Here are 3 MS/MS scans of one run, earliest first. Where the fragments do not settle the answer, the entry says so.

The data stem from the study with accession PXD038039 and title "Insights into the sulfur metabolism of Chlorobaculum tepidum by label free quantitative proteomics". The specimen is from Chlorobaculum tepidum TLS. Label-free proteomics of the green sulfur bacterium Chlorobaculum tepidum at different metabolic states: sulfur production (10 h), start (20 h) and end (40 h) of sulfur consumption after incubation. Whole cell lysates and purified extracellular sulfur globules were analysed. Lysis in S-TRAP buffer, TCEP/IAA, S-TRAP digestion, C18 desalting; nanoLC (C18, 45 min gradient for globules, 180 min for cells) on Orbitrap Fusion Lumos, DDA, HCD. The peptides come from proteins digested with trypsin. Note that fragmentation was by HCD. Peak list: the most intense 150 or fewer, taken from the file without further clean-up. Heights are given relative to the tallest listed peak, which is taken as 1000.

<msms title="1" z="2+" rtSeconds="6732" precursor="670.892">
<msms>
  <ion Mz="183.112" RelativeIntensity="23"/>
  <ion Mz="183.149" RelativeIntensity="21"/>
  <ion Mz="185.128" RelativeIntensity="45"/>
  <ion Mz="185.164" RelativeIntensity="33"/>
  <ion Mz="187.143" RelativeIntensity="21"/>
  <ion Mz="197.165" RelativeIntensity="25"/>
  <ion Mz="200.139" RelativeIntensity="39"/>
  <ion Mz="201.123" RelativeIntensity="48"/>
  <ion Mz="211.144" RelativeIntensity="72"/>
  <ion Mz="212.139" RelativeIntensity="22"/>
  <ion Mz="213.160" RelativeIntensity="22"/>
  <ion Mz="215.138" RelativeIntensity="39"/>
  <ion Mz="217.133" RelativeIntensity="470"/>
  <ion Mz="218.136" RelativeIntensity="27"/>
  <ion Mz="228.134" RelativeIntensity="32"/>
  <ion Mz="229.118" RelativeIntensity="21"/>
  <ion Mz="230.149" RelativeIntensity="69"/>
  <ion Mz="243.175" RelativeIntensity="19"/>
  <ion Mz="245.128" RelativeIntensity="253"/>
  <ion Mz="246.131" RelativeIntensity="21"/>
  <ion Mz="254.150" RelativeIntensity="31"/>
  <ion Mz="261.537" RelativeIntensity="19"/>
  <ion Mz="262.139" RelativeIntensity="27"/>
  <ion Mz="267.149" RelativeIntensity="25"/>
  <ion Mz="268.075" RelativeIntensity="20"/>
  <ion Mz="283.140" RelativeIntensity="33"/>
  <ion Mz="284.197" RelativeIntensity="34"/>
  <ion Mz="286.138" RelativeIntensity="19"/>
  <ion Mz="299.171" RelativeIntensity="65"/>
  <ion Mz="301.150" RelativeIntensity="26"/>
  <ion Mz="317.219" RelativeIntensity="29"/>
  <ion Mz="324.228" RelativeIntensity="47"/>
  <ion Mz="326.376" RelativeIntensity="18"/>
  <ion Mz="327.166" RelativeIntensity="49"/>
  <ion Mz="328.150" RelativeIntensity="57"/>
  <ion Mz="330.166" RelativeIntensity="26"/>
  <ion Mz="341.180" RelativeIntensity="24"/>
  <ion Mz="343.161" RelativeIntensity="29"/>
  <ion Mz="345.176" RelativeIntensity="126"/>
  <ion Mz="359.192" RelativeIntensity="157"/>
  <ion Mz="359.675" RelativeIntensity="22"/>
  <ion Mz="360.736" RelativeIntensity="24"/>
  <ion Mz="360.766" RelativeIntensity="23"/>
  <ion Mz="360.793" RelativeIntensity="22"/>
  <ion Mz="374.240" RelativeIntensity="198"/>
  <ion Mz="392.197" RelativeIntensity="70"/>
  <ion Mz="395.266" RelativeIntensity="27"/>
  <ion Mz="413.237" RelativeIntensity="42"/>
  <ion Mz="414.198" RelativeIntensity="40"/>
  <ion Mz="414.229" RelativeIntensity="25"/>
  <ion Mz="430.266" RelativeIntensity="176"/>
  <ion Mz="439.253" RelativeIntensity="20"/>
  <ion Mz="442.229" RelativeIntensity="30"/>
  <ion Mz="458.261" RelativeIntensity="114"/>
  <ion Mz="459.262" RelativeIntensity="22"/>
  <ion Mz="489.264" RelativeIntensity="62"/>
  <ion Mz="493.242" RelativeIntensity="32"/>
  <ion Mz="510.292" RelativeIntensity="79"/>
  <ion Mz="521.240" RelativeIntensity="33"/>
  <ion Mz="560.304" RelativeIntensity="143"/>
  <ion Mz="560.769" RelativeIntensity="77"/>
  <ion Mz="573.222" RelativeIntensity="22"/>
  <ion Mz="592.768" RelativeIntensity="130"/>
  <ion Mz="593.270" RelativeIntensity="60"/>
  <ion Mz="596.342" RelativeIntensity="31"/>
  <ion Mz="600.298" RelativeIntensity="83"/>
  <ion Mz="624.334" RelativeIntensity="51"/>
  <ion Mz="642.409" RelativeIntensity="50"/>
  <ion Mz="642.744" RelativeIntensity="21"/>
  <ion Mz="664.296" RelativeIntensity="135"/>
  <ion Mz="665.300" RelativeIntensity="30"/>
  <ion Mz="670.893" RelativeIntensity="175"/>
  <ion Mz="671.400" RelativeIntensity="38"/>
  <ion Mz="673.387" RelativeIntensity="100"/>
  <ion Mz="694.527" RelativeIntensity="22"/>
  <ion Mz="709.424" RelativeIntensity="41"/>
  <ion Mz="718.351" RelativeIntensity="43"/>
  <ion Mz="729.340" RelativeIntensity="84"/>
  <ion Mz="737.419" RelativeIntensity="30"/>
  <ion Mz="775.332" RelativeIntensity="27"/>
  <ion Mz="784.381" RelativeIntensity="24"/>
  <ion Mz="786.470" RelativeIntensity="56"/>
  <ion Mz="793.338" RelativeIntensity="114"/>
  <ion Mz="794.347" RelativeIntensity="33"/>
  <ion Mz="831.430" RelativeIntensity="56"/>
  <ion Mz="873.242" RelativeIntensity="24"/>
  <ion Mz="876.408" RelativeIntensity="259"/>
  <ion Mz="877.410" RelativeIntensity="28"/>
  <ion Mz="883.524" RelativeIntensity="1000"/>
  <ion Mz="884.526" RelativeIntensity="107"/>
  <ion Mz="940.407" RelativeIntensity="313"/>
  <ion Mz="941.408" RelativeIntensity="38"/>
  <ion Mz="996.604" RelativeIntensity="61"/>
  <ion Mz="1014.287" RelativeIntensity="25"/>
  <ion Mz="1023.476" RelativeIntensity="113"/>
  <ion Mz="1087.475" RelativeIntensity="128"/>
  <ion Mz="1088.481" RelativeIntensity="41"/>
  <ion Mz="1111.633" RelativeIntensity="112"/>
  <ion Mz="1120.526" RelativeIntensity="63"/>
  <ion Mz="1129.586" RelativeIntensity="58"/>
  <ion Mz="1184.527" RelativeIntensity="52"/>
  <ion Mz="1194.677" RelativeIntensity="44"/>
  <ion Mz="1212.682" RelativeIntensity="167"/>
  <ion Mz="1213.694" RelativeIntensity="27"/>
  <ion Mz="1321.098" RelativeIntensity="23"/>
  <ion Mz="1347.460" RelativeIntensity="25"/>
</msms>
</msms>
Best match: KTDIPLIADGGIK
ID confidence: 99%
Intensity explained: 43%
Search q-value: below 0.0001
Taxon: Chlorobaculum tepidum
Ion assignments: y9 883.524; y4 374.240; a4 430.266; precursor++ 670.893; y12 1212.682; y6 560.304; b3 345.176; b4 458.261; y11 1111.633; y9 isotope 884.526; y7 673.387; int PLIAD 510.292; b2 230.149; y5 489.264; y10 996.604; b3-NH3 328.150; y8 786.470; b3-H2O 327.166; int IPL 324.228; b12 1194.677; int LIAD 413.237; precursor++ isotope 671.400; int GGI 228.134; int DGGI 343.161; y3 317.219; y12 isotope 1213.694; int PLIA 395.266; int TDI 330.166; b4 isotope 459.262; b2-H2O 212.139; int DIPL 439.253
Likely also present: GVPFFEGTM[Oxidation]PDK, charge 2, m/z 670.82; its peaks: b3 254.150; y2 262.139; y3 359.192; y6 664.296; y7 793.338; y8 940.407; y9 1087.475; y10 1184.527

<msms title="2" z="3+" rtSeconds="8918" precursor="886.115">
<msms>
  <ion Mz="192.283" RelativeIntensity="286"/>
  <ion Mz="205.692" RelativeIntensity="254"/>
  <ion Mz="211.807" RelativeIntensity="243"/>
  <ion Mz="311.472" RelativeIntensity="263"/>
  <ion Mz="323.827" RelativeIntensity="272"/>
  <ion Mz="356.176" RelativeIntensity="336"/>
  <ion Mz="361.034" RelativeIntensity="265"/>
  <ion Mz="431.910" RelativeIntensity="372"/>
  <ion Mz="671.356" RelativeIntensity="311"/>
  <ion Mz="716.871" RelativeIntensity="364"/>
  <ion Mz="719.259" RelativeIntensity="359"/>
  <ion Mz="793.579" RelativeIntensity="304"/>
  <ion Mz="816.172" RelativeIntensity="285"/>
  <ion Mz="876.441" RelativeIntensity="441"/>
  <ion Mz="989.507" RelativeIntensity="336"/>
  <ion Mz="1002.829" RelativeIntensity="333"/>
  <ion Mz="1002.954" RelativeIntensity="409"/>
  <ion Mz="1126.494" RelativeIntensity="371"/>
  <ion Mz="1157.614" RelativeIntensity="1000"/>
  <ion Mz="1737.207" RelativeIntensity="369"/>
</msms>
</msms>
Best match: LYQM[Oxidation]MEKGELLFPAINVNDSVTK
ID confidence: 30%
Other possibilities: LYQMM[Oxidation]EKGELLFPAINVNDSVTK (confidence 30%)
Ion assignments (top candidate): y11 1157.614; y8 876.441; b9 1126.494; y9 989.507

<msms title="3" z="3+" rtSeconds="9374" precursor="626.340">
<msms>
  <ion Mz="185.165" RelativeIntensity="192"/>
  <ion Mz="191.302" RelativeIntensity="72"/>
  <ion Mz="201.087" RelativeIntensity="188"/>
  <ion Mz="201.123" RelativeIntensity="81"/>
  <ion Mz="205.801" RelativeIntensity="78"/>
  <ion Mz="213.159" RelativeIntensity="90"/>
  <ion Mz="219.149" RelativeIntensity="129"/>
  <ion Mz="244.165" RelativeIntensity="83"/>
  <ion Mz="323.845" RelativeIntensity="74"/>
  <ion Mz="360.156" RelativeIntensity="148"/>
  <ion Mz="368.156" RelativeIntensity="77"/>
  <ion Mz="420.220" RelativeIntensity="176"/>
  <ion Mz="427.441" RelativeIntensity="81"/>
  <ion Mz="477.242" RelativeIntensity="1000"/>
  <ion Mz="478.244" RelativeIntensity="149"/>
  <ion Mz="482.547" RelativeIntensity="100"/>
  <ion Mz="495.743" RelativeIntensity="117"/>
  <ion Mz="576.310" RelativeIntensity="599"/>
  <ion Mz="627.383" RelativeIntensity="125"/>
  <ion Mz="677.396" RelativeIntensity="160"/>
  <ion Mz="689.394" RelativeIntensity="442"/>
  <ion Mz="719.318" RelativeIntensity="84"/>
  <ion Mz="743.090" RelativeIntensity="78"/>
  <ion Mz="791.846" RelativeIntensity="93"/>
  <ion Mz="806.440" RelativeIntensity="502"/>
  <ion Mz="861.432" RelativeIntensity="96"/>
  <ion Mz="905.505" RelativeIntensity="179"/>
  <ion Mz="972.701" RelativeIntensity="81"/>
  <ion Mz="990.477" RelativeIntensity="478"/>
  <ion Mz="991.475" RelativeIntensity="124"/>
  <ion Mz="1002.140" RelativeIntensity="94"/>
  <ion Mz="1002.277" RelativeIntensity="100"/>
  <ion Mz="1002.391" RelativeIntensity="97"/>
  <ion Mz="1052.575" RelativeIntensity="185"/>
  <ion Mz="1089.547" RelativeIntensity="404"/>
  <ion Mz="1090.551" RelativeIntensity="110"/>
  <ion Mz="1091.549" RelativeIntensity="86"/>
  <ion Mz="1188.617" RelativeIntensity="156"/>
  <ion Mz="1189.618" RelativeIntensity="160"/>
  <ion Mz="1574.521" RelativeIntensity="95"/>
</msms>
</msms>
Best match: FDIKEIDEVVLVGGSTR
ID confidence: 90%
Intensity explained: 59%
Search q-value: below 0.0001
Taxon: Chlorobaculum tepidum
Ion assignments: y5 477.242; y6 576.310; b8 990.477; y7 689.394; b9 1089.547; int VL-CO 185.165; y4 420.220; b10 isotope 1189.618; b10 1188.617; y5 isotope 478.244; b8 isotope 991.475; b8++ 495.743; b9 isotope 1090.551; b7 861.432; int VL 213.159; b9 2nd isotope 1091.549